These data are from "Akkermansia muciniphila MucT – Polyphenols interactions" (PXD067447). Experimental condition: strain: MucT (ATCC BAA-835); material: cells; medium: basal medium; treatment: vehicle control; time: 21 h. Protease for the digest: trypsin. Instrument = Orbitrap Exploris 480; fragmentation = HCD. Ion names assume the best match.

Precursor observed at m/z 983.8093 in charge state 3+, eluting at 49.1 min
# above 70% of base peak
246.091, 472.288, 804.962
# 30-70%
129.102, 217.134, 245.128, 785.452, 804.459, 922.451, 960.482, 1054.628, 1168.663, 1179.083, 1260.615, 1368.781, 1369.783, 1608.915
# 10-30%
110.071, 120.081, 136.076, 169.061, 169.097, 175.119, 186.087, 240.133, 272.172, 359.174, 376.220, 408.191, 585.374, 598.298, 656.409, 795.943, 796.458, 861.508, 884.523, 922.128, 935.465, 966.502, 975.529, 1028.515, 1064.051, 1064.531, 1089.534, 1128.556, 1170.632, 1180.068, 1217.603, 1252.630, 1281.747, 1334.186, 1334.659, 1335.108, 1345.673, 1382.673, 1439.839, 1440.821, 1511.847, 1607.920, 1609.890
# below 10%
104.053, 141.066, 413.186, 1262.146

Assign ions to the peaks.
376.220 y4+, 960.482 y9+, 1089.534 y10+, 1217.603 y11+, 1345.673 y12+, 935.465 y16++, 1028.515 y17++, 1128.556 y19++, 1179.083 y20++, 1260.615 y21++, 1382.673 y23++, 186.087 b2+, 129.102 y1-H2O+, 245.128 y5-H2O++, 169.061 b2-NH3+, 413.186 b4-NH3+, 922.451 b15-NH3++, 408.191 PFY internal, 104.053 immonium M, 120.081 immonium F, 136.076 immonium Y

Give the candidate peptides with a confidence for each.
ANPFYTEAWYTLFKQEPQDLMGATK [very high]
Likely co-fragmented peptide: MNLPAASLNGLVEALPSLR [z=2] - 175.119 y1+, 246.091 b2+, 359.174 b3+, 472.288 y4+, 585.374 y5+, 656.409 y6+, 785.452 y7+, 884.523 y8+, 1054.628 y10+, 1281.747 y12+, 1368.781 y13+, 1607.920 y16+